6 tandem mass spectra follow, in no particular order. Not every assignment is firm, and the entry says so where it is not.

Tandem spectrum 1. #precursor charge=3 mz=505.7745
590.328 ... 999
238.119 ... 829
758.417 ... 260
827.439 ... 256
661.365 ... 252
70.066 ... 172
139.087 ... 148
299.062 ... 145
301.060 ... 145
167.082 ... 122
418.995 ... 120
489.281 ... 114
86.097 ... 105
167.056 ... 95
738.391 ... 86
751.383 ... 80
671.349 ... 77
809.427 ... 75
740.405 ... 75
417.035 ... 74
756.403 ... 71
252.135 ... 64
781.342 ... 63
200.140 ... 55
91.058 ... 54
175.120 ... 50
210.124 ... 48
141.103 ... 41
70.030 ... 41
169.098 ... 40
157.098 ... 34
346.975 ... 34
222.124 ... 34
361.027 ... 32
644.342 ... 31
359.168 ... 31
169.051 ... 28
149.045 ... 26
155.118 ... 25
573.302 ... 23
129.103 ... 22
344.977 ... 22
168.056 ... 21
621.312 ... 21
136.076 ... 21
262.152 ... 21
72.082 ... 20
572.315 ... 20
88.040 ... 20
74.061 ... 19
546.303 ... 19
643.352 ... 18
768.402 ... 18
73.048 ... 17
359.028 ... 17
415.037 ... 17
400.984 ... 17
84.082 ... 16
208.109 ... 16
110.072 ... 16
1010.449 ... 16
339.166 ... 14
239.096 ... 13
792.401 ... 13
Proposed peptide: unknown

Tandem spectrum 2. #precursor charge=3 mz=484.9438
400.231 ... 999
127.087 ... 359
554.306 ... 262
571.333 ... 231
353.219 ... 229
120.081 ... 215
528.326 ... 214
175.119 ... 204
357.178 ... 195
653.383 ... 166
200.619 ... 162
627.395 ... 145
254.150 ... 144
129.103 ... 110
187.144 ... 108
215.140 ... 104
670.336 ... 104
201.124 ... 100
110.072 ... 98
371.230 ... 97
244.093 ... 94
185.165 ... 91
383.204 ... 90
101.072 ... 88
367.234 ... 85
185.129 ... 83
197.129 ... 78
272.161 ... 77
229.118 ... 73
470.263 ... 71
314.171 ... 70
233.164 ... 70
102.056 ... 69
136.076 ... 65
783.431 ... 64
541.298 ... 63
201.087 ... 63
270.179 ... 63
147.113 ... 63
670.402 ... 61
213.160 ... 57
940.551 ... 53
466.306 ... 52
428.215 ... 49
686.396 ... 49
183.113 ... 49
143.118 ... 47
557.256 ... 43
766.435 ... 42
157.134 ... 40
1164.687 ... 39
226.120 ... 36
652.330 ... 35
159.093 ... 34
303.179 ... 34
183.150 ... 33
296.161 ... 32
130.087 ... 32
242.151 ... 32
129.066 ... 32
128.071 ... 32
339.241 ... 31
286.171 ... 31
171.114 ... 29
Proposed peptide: no peptide assigned

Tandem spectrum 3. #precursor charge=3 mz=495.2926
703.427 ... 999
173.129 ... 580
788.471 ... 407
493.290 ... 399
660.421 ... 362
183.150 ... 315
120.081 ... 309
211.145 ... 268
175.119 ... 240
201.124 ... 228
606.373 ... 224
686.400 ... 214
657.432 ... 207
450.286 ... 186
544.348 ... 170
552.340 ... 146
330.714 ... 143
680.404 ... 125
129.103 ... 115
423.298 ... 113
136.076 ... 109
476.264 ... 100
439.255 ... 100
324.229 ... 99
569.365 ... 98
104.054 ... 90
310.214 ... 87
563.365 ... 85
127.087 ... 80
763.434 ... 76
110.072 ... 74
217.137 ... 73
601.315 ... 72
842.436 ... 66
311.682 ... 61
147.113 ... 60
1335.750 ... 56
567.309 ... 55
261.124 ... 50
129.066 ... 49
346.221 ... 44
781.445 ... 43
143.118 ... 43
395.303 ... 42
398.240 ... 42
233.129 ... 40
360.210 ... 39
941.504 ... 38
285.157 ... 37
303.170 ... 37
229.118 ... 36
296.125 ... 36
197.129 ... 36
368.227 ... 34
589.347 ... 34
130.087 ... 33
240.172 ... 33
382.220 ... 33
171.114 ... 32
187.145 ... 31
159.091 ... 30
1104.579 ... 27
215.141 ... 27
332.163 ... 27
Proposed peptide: not identified

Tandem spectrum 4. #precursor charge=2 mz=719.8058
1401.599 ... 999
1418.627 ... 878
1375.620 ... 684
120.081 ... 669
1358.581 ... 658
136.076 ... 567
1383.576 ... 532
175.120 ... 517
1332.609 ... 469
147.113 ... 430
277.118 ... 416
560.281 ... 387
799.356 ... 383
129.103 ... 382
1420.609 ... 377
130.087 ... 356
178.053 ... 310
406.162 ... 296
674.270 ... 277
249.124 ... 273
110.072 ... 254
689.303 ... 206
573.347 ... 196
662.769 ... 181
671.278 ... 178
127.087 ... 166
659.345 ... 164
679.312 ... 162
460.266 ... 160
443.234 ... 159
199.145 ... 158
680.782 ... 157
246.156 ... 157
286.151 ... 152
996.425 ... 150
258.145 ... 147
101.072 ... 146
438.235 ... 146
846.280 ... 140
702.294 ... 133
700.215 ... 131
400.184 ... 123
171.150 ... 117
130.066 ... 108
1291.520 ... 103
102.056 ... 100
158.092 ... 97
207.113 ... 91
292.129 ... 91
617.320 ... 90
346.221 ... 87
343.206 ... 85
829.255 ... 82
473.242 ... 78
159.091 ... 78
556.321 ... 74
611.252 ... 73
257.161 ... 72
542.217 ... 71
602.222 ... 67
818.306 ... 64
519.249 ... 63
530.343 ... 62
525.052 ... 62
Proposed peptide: unidentified

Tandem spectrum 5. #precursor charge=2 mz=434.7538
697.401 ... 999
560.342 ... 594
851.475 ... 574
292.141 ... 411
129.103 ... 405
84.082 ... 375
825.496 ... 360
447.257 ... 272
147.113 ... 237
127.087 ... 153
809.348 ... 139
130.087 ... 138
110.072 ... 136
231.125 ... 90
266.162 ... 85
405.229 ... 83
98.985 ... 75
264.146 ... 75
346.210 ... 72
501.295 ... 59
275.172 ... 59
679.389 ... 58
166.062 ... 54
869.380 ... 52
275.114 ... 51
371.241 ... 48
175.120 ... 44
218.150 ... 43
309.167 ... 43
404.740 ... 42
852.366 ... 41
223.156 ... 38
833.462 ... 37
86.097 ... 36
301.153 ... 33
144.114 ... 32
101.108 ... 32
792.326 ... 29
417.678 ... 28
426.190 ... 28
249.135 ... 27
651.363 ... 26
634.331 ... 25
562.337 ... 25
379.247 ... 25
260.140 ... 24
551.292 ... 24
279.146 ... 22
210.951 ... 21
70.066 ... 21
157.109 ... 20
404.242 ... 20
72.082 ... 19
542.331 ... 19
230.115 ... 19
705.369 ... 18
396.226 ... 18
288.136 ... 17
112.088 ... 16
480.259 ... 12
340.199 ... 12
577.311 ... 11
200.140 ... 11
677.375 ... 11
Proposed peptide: unassigned

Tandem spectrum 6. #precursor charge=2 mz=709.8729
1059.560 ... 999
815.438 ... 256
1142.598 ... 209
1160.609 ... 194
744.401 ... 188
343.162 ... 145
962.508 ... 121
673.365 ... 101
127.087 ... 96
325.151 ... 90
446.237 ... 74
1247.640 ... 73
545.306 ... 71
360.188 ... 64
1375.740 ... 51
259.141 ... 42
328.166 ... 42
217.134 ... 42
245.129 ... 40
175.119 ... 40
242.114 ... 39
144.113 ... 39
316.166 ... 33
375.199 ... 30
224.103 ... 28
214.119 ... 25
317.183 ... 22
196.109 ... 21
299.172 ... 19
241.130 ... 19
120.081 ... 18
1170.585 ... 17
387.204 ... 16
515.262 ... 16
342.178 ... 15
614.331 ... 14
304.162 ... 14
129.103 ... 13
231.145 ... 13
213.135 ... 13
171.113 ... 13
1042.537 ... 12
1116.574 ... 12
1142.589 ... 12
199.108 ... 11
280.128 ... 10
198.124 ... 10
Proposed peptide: not identified

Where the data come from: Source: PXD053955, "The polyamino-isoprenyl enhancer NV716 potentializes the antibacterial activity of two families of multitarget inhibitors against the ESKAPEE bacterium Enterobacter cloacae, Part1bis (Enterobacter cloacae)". The sample derives from Enterobacter cloacae. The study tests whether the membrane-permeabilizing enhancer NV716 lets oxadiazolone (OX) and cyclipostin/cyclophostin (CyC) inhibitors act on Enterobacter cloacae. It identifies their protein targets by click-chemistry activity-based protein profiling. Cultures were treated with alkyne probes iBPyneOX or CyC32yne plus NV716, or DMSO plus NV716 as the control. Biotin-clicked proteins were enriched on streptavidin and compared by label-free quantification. Digestion of the proteins employed trypsin. What were the spectra measured on? Q Exactive Plus. Processing: isotope clusters collapsed and converted to charge 1; other peaks left as measured.